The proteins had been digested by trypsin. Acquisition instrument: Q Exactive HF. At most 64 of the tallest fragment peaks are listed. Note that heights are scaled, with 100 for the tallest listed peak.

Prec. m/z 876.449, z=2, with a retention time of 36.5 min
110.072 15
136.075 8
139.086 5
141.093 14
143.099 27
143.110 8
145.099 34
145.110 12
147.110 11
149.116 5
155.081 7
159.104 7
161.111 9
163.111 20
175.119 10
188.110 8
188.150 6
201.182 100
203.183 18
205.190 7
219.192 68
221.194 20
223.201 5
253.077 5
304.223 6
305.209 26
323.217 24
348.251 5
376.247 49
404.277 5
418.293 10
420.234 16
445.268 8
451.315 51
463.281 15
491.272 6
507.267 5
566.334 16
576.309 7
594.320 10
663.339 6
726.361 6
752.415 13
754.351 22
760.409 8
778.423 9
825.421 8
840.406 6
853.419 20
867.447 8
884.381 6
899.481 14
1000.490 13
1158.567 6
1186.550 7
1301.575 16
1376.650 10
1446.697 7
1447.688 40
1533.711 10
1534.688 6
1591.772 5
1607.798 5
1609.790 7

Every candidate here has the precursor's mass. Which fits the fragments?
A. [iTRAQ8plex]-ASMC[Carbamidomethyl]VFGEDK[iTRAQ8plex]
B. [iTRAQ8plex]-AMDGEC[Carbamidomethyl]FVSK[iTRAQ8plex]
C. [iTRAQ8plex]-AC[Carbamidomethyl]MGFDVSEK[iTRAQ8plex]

Candidate A.

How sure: 0.99
Peak labels: y1 (451.315); y2 (566.334); y4 (752.415); y5 (899.481); y7 (1158.567); y9 (1376.650); b1 (376.247); b2 (463.281); b3 (594.320); b4 (754.351); b5 (853.419); b6 (1000.490); b8 (1186.550); b9 (1301.575); y6-17(2+) (491.272); b2-18 (445.268); b3-18 (576.309); a1 (348.251); a4 (726.361); a5 (825.421); precursor-18(2+) (867.447)